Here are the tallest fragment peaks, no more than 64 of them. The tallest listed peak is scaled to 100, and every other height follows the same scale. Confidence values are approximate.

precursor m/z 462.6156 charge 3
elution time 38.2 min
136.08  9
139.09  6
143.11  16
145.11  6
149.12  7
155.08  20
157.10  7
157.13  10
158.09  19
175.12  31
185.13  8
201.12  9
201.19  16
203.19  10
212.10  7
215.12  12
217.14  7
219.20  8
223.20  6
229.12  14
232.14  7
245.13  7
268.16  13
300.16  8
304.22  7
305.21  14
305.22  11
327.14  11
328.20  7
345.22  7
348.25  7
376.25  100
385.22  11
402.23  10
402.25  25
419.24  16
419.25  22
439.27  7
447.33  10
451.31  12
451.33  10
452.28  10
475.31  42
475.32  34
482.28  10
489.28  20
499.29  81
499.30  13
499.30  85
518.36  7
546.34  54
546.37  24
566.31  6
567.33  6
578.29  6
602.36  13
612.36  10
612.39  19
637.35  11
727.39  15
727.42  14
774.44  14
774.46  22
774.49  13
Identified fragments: 175.12 -> y1 +R; 232.14 -> y2 +G; 345.22 -> y3 +L; 402.25 -> y4 +G; 499.30 -> y5 +P; 612.39 -> y6 +L; 727.42 -> y7 +D; 376.25 -> b1 +[+304.2054]-A; 475.32 -> b2 +V; 774.46 -> b5 +AID; 158.09 -> y1-NH3; 215.12 -> y2-NH3; 328.20 -> y3-NH3; 385.22 -> y4-NH3; 482.28 -> y5-NH3; 348.25 -> a1; 447.33 -> a2; 518.36 -> a3; 300.16 -> internal AID; 305.22 -> tag ion
Top hit: [+304.2054]-AVAIDLPGLGR (0.99)
Modified residues: an iTRAQ 8-plex tag on the N-terminus
Monoisotopic mass: 1384.8345 Da
Mass error: -6.9 ppm
Share of listed intensity explained: 35%
Species: Felis catus
Observed mass: 1384.825 Da
Order not fixed by the main ion series: A3-I4

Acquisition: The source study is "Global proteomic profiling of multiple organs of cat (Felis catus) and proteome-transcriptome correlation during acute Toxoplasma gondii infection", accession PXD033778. Taxonomy: Felis catus. Experimental condition: time: 7 days post-infection. Enzyme: trypsin. Run on TripleTOF 5600.